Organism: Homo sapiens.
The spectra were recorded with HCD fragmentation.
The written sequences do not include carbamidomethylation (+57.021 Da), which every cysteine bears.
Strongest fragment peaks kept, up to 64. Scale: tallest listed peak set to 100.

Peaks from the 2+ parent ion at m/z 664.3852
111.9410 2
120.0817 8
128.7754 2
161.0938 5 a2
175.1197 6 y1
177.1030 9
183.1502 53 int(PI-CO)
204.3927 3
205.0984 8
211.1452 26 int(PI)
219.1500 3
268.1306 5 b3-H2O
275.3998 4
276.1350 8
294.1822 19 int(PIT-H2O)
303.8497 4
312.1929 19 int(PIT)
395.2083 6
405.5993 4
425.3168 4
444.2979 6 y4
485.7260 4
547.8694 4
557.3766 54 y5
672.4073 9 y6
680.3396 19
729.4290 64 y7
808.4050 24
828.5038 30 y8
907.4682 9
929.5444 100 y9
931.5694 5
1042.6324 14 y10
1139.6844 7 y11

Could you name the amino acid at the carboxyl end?
Arginine, written R.

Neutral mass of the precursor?
Mass (neutral) 1326.756 Da, computed as (m/z − 1.00728) × 2.

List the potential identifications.
TSPITVGDLGIVR
Probability correct: 0.99

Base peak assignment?
The signal at m/z 929.5444 corresponds to y9, namely the last 9 residues (TVGDLGIVR), charge 1+.